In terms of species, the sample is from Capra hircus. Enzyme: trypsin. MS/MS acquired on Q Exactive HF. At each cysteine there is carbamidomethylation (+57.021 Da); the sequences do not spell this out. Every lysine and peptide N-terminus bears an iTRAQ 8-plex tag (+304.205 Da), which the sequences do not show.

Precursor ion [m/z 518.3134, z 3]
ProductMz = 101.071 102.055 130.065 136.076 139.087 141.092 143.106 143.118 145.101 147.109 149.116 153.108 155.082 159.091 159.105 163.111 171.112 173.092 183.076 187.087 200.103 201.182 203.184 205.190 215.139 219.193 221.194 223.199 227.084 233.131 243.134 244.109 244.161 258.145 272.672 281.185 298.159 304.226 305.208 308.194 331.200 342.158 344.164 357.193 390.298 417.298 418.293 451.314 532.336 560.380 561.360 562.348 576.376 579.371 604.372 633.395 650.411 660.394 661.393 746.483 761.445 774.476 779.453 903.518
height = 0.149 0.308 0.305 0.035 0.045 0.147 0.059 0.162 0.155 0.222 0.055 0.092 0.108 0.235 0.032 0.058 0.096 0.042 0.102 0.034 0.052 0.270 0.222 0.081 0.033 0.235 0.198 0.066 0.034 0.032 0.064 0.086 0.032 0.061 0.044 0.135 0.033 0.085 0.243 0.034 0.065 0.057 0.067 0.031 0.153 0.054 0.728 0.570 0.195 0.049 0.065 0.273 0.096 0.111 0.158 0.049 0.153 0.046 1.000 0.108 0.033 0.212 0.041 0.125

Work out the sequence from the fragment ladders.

At charge 3+, a precursor m/z of 518.3134 gives a neutral mass of 1551.918 Da.

The y-ion series, read from the C-terminus, with a start of 19.018 (water plus a proton):
y1 451.314: +432.296 = K(+304.21)
y2 579.371: +128.057 = Q
y3 650.411: +71.040 = A
y4 779.453: +129.042 = E
Step from the final y ion to the whole peptide (MH+): 773.47 = an open gap

Starting from a proton (1.007), the b series reads from the N-terminus:
b1 418.293: +417.286 = L/I with the terminal +304.21
b2 604.372: +186.079 = W
b3 661.393: +57.021 = G
b4 774.476: +113.083 = L/I
b5 903.518: +129.042 = E
MH+ minus water minus the last b ion: 631.40 = an open gap

The peptide assignment is LWGLEAQK, for which the calculated mass is 1551.923 Da. The ladders do not distinguish L from I.

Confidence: 99%
Interpreted peaks: 451.31 y1, 579.37 y2, 650.41 y3, 779.45 y4, 418.29 b1, 604.37 b2, 661.39 b3, 774.48 b4, 903.52 b5, 561.36 y2-18, 562.35 y2-17, 761.45 y4-18, 390.30 a1, 576.38 a2, 633.40 a3, 746.48 a4, 143.12 int(GL-28), 171.11 int(GL), 200.10 int(AQ), 215.14 int(LE-28), 243.13 int(LE), 357.19 int(WGL), 101.07 immonium Q, 102.06 immonium E, 159.09 immonium W, 305.21 cleaved tag